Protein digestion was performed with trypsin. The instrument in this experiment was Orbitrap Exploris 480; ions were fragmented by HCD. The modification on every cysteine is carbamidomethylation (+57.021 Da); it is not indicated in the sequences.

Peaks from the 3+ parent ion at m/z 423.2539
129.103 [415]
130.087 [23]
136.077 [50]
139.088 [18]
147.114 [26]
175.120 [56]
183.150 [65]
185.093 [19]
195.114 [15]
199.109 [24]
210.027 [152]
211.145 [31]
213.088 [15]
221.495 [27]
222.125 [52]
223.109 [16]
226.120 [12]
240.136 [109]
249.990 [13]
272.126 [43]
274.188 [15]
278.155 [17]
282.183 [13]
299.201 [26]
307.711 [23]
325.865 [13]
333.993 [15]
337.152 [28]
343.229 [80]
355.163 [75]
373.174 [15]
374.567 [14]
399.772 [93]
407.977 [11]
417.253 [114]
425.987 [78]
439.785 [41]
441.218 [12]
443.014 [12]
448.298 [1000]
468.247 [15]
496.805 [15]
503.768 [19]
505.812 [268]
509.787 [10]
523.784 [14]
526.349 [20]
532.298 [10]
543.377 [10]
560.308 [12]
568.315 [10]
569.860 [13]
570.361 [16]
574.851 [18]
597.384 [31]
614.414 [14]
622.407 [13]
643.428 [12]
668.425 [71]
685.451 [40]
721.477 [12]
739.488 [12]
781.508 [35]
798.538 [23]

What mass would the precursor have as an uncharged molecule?
1266.740 Da, from (m/z − 1.00728) × 3.

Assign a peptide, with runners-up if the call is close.
- EKDPLAALRVR	confident

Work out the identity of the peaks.
175.12 -> y1, 183.15 -> internal PL-CO, 185.09 -> internal DP-CO, 211.15 -> internal PL, 213.09 -> internal DP, 240.14 -> b2-H2O, 274.19 -> y2, 282.18 -> internal PLA, 299.20 -> y8 3+, 307.71 -> y5 2+, 343.23 -> y6 2+, 355.16 -> b3-H2O, 373.17 -> b3, 399.77 -> y7 2+, 417.25 -> prec-H2O 3+, 439.79 -> y8-NH3 2+, 448.30 -> y8 2+, 496.81 -> y9-H2O 2+, 505.81 -> y9 2+, 526.35 -> y4-NH3, 543.38 -> y4, 569.86 -> y10 2+, 570.36 -> y10 2+ isotope, 597.38 -> y5-NH3, 614.41 -> y5, 622.41 -> internal PLAALR, 668.43 -> y6-NH3, 685.45 -> y6, 781.51 -> y7-NH3, 798.54 -> y7